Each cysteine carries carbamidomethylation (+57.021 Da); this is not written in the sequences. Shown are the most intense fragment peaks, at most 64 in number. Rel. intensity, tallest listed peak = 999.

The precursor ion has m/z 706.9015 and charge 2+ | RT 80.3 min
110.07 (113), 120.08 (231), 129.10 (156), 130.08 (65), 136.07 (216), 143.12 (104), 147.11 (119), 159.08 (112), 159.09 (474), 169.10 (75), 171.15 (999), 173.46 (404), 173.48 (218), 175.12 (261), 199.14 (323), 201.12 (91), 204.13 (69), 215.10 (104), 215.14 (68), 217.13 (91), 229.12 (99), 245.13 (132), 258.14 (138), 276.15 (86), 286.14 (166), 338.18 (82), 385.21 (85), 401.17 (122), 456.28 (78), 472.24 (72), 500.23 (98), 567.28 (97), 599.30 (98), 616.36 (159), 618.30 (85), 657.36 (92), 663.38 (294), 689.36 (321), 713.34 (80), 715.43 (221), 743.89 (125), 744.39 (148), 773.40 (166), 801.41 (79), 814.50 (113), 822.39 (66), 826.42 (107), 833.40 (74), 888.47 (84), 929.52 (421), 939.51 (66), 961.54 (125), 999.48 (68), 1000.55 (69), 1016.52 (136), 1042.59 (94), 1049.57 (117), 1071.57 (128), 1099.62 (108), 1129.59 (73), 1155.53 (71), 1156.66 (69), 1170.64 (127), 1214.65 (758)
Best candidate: VVDGIDVVNIIEK, confident, 99%
PTMs: none; Chemical formula: C63H109N15O21; Precursor error: -2.7 ppm; Explained intensity: 41%; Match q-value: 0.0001; From protein: peptidylprolyl isomerase (ROHU_036535, A0A498N9I9); Location: 928-940; Organism: Labeo rohita; Precursor neutral mass: 1411.788 Da
Peak annotations:
- y1, 147.11
- y2, 276.15
- y5, 616.36
- y6, 715.43
- y7, 814.50
- y8, 929.52
- y9, 1042.59
- y10, 1099.62
- y11, 1214.65
- y12++, 657.36
- b2, 199.14
- b6, 599.30
- y1-H2O, 129.10
- y1-NH3, 130.08
- y2-H2O, 258.14
- a2, 171.15
- int(DGI), 286.14
- int(VDGI), 385.21

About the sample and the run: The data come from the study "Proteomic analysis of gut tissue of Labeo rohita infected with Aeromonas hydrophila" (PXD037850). The sample was sourced from Labeo rohita. Sample details: material: intestine tissue; treatment: vehicle (PBS injection); time: 48 hours post infection. Cleavage enzyme: trypsin. Run on Orbitrap Fusion, fragmented with HCD.